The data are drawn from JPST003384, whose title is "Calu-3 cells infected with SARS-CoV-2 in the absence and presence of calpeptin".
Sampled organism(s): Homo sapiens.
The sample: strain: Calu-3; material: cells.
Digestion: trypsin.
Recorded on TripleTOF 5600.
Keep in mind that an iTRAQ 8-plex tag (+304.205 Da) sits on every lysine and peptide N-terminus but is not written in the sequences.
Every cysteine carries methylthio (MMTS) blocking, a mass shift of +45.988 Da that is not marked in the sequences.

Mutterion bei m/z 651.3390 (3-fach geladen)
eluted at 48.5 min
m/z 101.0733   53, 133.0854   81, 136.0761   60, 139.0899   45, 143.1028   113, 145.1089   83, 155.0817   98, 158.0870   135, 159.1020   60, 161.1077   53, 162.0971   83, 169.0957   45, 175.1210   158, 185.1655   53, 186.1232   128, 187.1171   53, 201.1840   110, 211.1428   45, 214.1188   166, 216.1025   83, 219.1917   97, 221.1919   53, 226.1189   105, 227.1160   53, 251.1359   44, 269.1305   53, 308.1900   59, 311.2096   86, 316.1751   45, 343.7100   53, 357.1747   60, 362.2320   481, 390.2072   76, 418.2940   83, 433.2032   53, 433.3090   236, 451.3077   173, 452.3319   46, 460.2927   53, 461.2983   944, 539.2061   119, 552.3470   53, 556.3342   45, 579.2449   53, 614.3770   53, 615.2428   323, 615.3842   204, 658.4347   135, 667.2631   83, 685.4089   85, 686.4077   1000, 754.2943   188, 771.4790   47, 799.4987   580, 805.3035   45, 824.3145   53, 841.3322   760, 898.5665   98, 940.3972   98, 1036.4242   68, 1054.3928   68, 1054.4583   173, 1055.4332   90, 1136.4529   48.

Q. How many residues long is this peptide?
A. Residue count: 16.

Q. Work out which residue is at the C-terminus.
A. Arginine, written R.

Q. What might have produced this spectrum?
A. GVPGAIVNVSSQCSQR, 99%

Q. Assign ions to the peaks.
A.
- internal PG, 155.08
- y1, 175.12
- internal VN-CO, 186.12
- internal VN, 214.12
- internal PGA, 226.12
- b1, 362.23
- y3, 390.21
- a2, 433.31
- b2, 461.30
- y4, 539.21
- b4, 615.38
- y5, 667.26
- b5, 686.41
- y6, 754.29
- b6, 799.50
- y7-NH3, 824.31
- y7, 841.33
- b7, 898.57
- y8, 940.40
- y9-H2O, 1036.42
- y9, 1054.46

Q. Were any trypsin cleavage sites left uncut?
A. No, none.

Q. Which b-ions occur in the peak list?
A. b1, b2, b4, b5, b6 and b7.

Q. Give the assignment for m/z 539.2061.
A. mz=539.2061; ion=y4; description=the last 4 residues (CSQR), charge 1+

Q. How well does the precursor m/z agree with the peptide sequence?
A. The theoretical m/z is 651.3380, which gives an error of +1.5 ppm.